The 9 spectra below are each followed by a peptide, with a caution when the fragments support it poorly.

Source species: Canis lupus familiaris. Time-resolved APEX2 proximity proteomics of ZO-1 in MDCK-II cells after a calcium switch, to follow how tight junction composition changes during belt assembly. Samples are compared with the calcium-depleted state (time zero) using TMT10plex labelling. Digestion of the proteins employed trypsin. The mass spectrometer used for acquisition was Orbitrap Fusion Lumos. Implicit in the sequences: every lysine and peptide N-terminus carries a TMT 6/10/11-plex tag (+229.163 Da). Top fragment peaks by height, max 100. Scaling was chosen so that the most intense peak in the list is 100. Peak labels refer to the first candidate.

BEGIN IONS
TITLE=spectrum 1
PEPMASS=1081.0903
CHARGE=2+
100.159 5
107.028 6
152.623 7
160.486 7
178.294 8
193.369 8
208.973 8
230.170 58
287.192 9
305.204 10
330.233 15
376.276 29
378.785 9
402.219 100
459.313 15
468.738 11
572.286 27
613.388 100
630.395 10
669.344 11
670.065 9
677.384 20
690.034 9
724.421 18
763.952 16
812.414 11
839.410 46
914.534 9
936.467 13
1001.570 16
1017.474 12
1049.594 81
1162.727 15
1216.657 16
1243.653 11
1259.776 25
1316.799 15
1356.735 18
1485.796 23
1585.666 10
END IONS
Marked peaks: 230.170 = intact tag, 287.192 = b1, 376.276 = y1, 402.219 = b2, 572.286 = b4, 669.344 = b5, 677.384 = y4, 839.410 = b7, 936.467 = b8, 1243.653 = b11, 1356.735 = b12
Candidates:
  GDP(ox)GPP(ox)GPPPIIQP(ox)GMK	0.50
  GDP(ox)GPP(ox)GPPPIIQPGM(ox)K	0.20
Positional isomers that this scan does not fully resolve.

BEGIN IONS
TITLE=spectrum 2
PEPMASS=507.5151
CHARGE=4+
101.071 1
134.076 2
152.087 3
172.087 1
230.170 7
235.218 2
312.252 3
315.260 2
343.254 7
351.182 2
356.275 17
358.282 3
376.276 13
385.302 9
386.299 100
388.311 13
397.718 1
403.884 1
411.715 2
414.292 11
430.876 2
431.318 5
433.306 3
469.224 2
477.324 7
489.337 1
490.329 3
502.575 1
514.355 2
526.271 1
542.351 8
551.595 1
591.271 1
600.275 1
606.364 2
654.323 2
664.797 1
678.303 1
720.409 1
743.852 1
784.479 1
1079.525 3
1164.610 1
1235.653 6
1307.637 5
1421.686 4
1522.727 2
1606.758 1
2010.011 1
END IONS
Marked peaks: 101.071 = imm(Q), 230.170 = intact tag, 315.260 = a1, 343.254 = b1, 376.276 = y1, 386.299 = a2, 414.292 = b2, 477.324 = y2, 514.355 = a3, 542.351 = b3, 606.364 = y3, 678.303 = y9-NH3(2+), 720.409 = y4, 1079.525 = b7, 1307.637 = b9, 1421.686 = b10
Candidates:
  IAQLEEQLDNETK and a calcium ion in place of two protons (+37.947 Da), position not fixed by the fragments	0.90

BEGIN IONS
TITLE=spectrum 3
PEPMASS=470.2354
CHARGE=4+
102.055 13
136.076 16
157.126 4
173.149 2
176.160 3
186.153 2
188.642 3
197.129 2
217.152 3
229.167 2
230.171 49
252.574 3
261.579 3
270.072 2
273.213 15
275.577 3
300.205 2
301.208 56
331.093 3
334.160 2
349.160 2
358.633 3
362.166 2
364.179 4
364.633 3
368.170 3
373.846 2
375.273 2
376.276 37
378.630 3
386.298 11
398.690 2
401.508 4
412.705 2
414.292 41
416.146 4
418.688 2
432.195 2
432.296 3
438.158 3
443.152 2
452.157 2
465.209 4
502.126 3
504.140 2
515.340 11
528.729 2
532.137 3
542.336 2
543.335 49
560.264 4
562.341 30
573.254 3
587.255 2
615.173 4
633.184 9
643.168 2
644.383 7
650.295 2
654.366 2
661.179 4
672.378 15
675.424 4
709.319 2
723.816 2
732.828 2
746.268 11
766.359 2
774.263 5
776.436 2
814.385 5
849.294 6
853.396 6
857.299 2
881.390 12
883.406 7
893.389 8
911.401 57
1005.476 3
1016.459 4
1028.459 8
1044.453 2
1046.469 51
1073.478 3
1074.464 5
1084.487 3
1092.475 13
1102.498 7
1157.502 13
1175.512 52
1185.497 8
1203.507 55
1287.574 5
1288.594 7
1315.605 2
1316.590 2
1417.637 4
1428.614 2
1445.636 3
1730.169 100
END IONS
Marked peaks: 102.055 = imm(E), 136.076 = imm(Y), 188.642 = y1(2+), 217.152 = y2(2+), 230.171 = intact tag, 273.213 = a1, 301.208 = b1, 376.276 = y1, 386.298 = a2, 412.705 = y5-H2O(2+), 414.292 = b2, 515.340 = a3, 532.137 = internal-SNYE(ca), 543.335 = b3, 560.264 = y7(2+), 562.341 = y3, 644.383 = a4, 654.366 = b4-H2O, 672.378 = b4, 675.424 = y4, 723.816 = y10-H2O(2+), 732.828 = y10(2+), 1005.476 = y6, 1102.498 = y7-NH3, 1175.512 = a8, 1185.497 = b8-H2O, 1203.507 = b8, 1288.594 = a9, 1316.590 = b9, 1417.637 = a10, 1428.614 = b10-NH3, 1445.636 = b10
Candidates:
  ALEESNYELEGK + a calcium ion in place of two protons (+37.947 Da) (site open)	0.90

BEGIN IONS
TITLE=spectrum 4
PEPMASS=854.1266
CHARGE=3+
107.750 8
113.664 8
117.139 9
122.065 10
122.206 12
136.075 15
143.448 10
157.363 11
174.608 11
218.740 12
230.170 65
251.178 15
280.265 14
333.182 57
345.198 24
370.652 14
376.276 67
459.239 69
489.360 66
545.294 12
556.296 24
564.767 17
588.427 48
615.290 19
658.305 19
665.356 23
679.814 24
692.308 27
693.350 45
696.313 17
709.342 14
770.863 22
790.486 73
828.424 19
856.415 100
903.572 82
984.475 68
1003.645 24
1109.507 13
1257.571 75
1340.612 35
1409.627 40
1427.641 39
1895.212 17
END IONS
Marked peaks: 230.170 = intact tag, 345.198 = b1, 376.276 = y1, 459.239 = b2, 489.360 = y2, 556.296 = b3, 564.767 = b8(2+), 588.427 = y3, 679.814 = b10(2+), 709.342 = b4, 770.863 = b12-H2O(2+), 790.486 = y5, 828.424 = a5, 856.415 = b5, 903.572 = y6, 984.475 = b6, 1257.571 = b9, 1340.612 = b10-H2O, 1427.641 = b11-H2O
Candidates:
  DNPH(ox)FQSGETSIVISDVLK	0.65

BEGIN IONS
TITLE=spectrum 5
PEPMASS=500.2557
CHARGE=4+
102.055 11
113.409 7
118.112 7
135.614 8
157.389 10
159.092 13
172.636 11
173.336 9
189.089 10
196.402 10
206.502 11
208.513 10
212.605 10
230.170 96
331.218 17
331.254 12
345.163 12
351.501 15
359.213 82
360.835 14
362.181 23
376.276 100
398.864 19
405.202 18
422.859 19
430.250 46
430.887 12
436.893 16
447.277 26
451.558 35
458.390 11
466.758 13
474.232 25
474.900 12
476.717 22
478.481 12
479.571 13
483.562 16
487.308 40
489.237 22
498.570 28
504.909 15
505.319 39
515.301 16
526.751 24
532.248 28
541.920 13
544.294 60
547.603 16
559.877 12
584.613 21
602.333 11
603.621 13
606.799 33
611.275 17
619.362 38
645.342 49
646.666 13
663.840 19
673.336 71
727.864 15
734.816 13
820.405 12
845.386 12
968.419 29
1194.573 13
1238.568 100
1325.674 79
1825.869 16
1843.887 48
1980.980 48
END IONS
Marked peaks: no ion series assigned
Candidates: no peptide assigned

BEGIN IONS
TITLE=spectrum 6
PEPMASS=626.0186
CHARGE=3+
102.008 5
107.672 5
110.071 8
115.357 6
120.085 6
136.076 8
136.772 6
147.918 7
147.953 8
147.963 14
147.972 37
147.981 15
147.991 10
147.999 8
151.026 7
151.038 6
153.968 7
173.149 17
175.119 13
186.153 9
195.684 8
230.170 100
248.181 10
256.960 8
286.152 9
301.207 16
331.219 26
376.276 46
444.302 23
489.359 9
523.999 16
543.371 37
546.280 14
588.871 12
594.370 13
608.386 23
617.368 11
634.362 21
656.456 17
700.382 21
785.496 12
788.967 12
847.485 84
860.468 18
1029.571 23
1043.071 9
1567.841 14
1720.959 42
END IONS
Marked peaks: 230.170 = intact tag, 331.219 = b1, 376.276 = y1, 444.302 = b2, 543.371 = b3, 546.280 = y7(2+), 634.362 = y3, 656.456 = b4, 785.496 = b5, 847.485 = y5, 1029.571 = b7
Candidates:
  TIVIEEN(deam)GREEK	0.90

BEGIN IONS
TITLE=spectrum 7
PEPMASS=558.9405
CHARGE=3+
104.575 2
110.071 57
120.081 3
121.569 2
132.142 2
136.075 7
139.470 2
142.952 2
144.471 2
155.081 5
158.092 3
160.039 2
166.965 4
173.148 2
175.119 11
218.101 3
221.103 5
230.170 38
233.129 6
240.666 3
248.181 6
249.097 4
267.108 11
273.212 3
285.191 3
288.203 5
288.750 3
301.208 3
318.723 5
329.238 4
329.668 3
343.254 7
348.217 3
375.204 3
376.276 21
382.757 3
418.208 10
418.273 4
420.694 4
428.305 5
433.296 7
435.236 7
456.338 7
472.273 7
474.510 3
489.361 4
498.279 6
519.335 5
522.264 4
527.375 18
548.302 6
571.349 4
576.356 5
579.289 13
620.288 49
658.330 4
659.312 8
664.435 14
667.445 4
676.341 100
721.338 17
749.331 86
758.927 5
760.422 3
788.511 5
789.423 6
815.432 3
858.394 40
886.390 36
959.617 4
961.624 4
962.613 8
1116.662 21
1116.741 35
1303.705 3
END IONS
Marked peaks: 110.071 = imm(H), 136.075 = imm(Y), 155.081 = internal-PG, 158.092 = y1-NH3, 175.119 = y1, 230.170 = intact tag, 249.097 = internal-EH-H2O, 267.108 = internal-EH, 329.668 = y6-H2O(2+), 418.208 = y3-NH3, 435.236 = y3, 522.264 = y4, 579.289 = y5, 620.288 = b3, 658.330 = y6-H2O, 659.312 = y6-NH3, 676.341 = y6, 721.338 = a4, 749.331 = b4, 789.423 = y7, 858.394 = a5, 886.390 = b5
Candidates:
  W(diox)GDEHIPGSPYR	0.85

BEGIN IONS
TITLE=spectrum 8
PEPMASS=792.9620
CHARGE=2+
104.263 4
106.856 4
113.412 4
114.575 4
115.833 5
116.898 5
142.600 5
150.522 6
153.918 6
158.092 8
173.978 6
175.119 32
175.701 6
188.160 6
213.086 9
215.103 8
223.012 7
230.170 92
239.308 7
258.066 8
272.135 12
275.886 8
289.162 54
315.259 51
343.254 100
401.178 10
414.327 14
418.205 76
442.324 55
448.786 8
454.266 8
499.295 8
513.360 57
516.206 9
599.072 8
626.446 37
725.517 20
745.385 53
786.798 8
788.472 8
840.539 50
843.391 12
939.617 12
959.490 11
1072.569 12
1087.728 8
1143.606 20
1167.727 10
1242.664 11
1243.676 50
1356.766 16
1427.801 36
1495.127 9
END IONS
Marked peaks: 158.092 = y1-NH3, 175.119 = y1, 215.103 = internal-VD, 230.170 = intact tag, 272.135 = y2-NH3, 289.162 = y2, 315.259 = a1, 343.254 = b1, 401.178 = y3-NH3, 414.327 = a2, 418.205 = y3, 442.324 = b2, 513.360 = b3, 516.206 = y4-NH3, 626.446 = b4, 725.517 = b5, 745.385 = y6, 840.539 = b6, 843.391 = y7-NH3, 939.617 = b7, 959.490 = y8, 1072.569 = y9, 1143.606 = y10, 1167.727 = b9, 1242.664 = y11
Candidates:
  LVAIVDVIDQ(deam)NR	0.95

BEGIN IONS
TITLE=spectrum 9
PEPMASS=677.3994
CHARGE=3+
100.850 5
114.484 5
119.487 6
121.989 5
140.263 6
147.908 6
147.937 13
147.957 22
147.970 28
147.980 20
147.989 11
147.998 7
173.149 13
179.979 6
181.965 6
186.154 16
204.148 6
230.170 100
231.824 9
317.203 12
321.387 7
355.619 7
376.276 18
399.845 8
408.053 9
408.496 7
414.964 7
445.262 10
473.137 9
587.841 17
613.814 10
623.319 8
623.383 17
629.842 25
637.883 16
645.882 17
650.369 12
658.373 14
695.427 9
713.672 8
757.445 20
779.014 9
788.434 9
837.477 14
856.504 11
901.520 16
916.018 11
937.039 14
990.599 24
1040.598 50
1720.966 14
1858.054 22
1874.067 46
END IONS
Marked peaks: 230.170 = intact tag, 317.203 = b1, 376.276 = y1, 445.262 = b2, 587.841 = b7(2+), 658.373 = y3, 757.445 = y4, 856.504 = y5, 990.599 = b5, 1040.598 = y7
Candidates:
  SQSTKPSVVH(ox)EK	0.75